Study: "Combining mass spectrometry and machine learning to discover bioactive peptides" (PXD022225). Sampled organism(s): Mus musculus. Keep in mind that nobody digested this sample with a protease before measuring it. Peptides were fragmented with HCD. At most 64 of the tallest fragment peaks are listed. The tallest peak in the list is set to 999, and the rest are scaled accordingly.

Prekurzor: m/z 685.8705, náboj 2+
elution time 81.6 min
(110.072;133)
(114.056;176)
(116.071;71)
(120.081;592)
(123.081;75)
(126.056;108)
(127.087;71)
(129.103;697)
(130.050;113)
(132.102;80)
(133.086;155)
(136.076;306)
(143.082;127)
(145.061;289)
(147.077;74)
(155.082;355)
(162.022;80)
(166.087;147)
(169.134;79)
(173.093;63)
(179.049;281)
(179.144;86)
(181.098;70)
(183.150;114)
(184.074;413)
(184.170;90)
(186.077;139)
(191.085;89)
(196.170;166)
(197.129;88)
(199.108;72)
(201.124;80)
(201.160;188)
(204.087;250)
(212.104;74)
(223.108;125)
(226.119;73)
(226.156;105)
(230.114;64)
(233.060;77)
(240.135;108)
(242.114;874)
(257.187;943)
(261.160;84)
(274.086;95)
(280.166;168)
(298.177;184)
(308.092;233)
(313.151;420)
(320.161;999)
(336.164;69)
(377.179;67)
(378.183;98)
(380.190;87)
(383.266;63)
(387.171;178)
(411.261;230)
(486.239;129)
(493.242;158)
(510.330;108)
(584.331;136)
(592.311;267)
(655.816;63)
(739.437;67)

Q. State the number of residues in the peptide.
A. It contains 13 residues.

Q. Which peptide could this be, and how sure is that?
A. [Acetyl]-AQAPTVIVTQPGF (99%)

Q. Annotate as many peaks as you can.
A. [(166.09, "y1"), (223.11, "y2"), (320.16, "y3"), (114.06, "b1"), (242.11, "b2"), (313.15, "b3"), (493.24, "b5-18"), (592.31, "b6-18"), (280.17, "int. PTV-18"), (298.18, "int. PTV"), (411.26, "int. PTVI"), (510.33, "int. PTVIV"), (120.08, "imm(F)")]

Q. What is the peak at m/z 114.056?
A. It is b1 at m/z 114.056: the first residue (A), charge 1+.

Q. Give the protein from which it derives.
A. Placenta-specific gene 8 protein (Plac8, Q9JI48), residues 2 to 14.

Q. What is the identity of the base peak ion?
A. Peak m/z 320.161 -> y3: the last 3 residues (PGF), charge 1+.

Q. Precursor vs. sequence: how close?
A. Expected m/z 685.8694; deviation +1.7 ppm.